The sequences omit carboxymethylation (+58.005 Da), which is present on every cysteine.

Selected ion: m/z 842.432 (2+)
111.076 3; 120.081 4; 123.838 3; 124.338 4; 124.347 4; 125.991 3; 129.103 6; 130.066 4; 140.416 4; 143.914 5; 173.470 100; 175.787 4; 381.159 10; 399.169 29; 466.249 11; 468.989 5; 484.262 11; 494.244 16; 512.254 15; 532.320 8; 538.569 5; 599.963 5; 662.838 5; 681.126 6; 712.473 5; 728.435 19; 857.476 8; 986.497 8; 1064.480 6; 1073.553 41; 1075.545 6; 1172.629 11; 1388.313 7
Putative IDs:
1. [Gln->pyro-Glu]-QWTLVSEEPVTNGLK	99%
Modifications: cyclisation to pyroglutamate on the N-terminus; Formula: C76H118N18O25; Monoisotopic mass: 1682.8516 Da; Cleavages seen: 6 of 14; Protein's organism: Homo sapiens; Precursor neutral mass: 1682.849 Da; Residues the ladder does not order: Q1-T3, S6-E7, P9-V10, T11-K15
Annotated peaks: 129.103 = y1-H2O, 381.159 = b3-H2O, 399.169 = b3, 484.262 = a4, 494.244 = b4-H2O, 512.254 = b4, 532.320 = y5, 728.435 = y7, 857.476 = y8, 1073.553 = y10, 1172.629 = y11

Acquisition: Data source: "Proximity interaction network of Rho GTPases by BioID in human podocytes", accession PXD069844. Derived from Homo sapiens. Conditions of this sample: material: immortalized podocytes, streptavidin pulldown; treatment: BioID bait Rac1; genotype: wild type. Digest: trypsin. For these measurements the instrument was Orbitrap Fusion.